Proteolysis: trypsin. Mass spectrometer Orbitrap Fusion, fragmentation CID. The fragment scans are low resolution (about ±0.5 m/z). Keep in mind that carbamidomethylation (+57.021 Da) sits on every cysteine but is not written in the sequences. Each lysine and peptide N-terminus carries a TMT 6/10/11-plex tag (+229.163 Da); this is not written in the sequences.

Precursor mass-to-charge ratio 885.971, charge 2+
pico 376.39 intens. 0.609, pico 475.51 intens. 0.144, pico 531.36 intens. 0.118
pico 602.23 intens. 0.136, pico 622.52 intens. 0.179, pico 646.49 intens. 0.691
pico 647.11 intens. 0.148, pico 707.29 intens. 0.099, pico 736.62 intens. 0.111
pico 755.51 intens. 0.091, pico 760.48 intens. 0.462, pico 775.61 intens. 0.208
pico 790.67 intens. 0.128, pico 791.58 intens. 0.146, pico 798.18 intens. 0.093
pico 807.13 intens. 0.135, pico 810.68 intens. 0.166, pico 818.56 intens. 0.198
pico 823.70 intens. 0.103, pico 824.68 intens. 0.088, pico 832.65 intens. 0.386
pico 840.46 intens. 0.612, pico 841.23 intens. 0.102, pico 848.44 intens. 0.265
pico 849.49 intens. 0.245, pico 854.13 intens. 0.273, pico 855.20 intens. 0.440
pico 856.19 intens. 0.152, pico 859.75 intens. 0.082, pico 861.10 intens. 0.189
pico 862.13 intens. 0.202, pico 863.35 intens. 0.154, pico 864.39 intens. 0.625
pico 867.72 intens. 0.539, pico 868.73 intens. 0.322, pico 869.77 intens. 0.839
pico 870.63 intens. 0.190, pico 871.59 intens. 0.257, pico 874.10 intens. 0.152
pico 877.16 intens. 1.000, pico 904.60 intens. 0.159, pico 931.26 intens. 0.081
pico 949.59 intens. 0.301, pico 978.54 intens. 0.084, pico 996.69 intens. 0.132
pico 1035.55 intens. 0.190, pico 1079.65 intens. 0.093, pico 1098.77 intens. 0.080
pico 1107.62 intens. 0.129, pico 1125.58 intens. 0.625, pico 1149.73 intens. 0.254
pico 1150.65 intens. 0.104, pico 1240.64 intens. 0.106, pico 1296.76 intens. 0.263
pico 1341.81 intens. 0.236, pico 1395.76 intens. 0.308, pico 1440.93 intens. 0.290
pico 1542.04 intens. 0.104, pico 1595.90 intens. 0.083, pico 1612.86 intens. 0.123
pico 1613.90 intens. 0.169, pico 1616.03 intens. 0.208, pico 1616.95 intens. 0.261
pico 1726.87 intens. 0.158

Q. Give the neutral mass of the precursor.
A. 1769.927 Da, from (m/z − 1.00728) × 2.

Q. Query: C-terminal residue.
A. K, that is, lysine.

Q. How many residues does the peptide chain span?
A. It has 11 residues.

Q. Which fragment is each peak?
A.
- y1 +K, 376.39
- y2 +V, 475.51
- y3 +F, 622.52
- y4 +N, 736.62
- y5 +M, 867.72
- y6 +E, 996.69
- y7 +E, 1125.58
- y8 +D, 1240.64
- y9 +T, 1341.81
- y10 +V, 1440.93
- b3 +TVT, 531.36
- b4 +D, 646.49
- b5 +E, 775.61
- b6 +E, 904.60
- b7 +M, 1035.55
- b8 +N, 1149.73
- b9 +F, 1296.76
- b10 +V, 1395.76
- y7-18, 1107.62
- precursor-18^2, 877.16
- y5 M+1, 868.73
- b8 M+1, 1150.65

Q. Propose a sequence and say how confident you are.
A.
1. TVTDEEMNFVK | very high